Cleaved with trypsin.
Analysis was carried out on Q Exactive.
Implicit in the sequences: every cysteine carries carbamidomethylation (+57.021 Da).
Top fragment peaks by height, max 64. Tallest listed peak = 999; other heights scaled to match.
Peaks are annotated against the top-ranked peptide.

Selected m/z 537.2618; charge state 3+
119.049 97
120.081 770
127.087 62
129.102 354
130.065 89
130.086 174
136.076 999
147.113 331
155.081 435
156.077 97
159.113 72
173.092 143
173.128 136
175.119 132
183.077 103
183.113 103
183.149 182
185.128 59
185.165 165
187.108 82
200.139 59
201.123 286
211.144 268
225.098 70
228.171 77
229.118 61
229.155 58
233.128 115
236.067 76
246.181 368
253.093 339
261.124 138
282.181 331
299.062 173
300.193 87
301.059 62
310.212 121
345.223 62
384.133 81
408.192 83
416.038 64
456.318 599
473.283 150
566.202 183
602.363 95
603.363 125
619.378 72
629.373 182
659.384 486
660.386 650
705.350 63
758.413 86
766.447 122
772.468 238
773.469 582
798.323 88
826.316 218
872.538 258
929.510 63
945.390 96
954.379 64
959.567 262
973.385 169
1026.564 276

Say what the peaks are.
y1 (147.113), y2 (246.181), y4 (456.318), y5 (619.378), y6 (766.447), y7 (929.510), y8 (1026.564), y11(2+) (705.350), y1-H2O (129.102), y1-NH3 (130.086), y2-H2O (228.171), y2-NH3 (229.155), b2-H2O (183.077), b5-H2O (566.202), b7-H2O (826.316), b8-H2O (973.385), a2 (173.092), int. PIV (310.212), int. MDH (384.133), int. PYF (408.192), imm F (120.081), imm Y (136.076)

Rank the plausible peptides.
EAMDHPYFYPIVK
Probability: 0.99
Apparently also in the isolation window: ISVIGSGLIGR, 2+, precursor 536.33. Ions: y1 (175.119), b2 (201.123), b3 (300.193), y3 (345.223), y6 (602.363), y7 (659.384), y8 (772.468)